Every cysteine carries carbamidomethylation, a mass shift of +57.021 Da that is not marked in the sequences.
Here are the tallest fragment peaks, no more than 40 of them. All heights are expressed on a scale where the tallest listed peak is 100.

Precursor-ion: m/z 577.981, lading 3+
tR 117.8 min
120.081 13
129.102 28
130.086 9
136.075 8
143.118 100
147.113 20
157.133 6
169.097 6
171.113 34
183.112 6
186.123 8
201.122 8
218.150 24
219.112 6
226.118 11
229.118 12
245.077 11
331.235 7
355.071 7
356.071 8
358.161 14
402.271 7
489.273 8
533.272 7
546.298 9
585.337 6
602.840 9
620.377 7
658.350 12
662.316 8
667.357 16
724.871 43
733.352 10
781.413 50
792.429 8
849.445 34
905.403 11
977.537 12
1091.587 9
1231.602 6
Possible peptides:
1. AVLDELNKGGDFAALAK (firm)
Modifications: none; Molecular formula: C77H126N20O25; Share of listed intensity explained: 84%; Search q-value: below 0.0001; Species: Escherichia coli; Residues the ladder does not order: A1-V2, G10-D11, F12-A13
Annotated peaks: 120.081 -> immonium F | 129.102 -> y1-18 | 130.086 -> y1-17 | 143.118 -> a2 | 147.113 -> y1 | 171.113 -> b2 | 186.123 -> internal-KG | 201.122 -> y2-17 | 218.150 -> y2 | 219.112 -> internal-FA | 229.118 -> internal-LD | 245.077 -> internal-DE | 331.235 -> y3 | 358.161 -> internal-LDE | 402.271 -> y4 | 489.273 -> y10^2 | 546.298 -> y11^2 | 602.840 -> y12^2 | 620.377 -> y6 | 658.350 -> y13-18^2 | 667.357 -> y13^2 | 724.871 -> y14^2 | 781.413 -> y15^2 | 792.429 -> y8 | 849.445 -> y9 | 977.537 -> y10 | 1091.587 -> y11

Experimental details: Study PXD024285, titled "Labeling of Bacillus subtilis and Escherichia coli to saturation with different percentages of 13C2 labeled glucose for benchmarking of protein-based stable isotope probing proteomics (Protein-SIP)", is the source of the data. The study covers Escherichia coli and Bacillus subtilis subsp. subtilis 6051-HGW. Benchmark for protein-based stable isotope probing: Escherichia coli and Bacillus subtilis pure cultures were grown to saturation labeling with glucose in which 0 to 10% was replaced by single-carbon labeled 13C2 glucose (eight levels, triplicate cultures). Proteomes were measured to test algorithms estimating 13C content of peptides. Cleaved with trypsin. These are HCD spectra acquired on Q Exactive Plus.